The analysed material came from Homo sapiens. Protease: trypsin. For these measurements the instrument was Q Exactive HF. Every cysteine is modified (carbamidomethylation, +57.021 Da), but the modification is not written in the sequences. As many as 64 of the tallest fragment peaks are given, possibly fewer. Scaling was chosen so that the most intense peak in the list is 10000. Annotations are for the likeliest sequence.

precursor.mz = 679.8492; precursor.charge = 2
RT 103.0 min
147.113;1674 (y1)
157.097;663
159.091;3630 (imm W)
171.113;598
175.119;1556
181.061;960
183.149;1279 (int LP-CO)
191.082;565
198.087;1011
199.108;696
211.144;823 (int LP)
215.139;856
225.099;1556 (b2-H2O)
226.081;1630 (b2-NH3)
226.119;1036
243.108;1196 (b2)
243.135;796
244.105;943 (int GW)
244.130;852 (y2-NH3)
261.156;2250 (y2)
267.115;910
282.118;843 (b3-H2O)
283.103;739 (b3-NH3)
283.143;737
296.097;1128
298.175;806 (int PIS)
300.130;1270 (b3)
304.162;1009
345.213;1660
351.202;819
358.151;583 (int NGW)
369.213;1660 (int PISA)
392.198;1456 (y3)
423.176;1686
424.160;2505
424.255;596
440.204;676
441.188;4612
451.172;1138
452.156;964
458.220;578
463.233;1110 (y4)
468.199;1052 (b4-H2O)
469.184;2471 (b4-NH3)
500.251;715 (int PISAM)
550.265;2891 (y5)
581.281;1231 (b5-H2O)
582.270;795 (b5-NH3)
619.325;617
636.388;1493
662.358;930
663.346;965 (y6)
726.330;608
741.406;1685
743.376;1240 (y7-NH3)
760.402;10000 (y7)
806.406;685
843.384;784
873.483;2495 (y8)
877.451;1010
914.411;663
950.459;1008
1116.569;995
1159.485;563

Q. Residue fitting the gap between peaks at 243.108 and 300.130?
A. The match is glycine (G): gap 57.022, residue mass 57.021.

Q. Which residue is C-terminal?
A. Lysine (K)

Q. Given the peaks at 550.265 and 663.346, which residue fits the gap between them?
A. The spacing of 113.081 matches leucine or isoleucine (L/I), whose residue mass is 113.084.

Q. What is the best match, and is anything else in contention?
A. QNGWLPISAMNK
Assignment confidence: near certain

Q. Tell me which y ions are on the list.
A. y1, y2, y3, y4, y5, y6, y7 and y8.

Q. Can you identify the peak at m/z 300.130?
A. The ion b3 accounts for m/z 300.130: the first 3 residues (QNG), charge 1+.

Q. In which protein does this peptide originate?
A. NADH dehydrogenase [ubiquinone] flavoprotein 2, mitochondrial (NDUFV2, P19404), residues 89 to 100.

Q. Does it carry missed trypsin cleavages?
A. Missed cleavages: none.